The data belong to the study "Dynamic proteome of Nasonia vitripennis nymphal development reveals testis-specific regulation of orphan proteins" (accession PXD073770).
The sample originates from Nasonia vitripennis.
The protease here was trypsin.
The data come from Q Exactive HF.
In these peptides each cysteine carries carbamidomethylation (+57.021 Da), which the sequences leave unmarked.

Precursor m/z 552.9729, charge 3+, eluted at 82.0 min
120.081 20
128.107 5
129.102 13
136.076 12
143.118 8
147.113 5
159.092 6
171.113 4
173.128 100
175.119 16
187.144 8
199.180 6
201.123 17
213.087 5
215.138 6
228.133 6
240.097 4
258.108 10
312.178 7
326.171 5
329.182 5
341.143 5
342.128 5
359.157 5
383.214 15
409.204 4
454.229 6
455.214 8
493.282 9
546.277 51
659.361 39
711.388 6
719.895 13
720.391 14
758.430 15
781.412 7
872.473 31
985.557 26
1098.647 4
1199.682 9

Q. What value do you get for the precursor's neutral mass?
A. 1655.897 Da, the result of (m/z minus 1.00728) times 3.

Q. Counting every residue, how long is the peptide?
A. A total of 14 residues.

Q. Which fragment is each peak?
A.
y1: 175.119
y2: 312.178
y3: 383.214
y4: 546.277
y5: 659.361
y6: 758.430
y7: 872.473
y8: 985.557
y8²⁺: 493.282
y9: 1098.647
y10: 1199.682
b2: 201.123
b3: 329.182
y12-H2O²⁺: 719.895
y12-NH3²⁺: 720.391
a2: 173.128
int. TI-CO: 187.144
int. TI: 215.138
int. LN: 228.133
int. QE-H2O: 240.097
int. QE: 258.108
int. QET-H2O: 341.143
int. QET: 359.157
imm. Y: 136.076

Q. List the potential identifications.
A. SIQETILNVIYAHR
Est. probability: 0.99

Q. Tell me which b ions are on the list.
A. b2 and b3.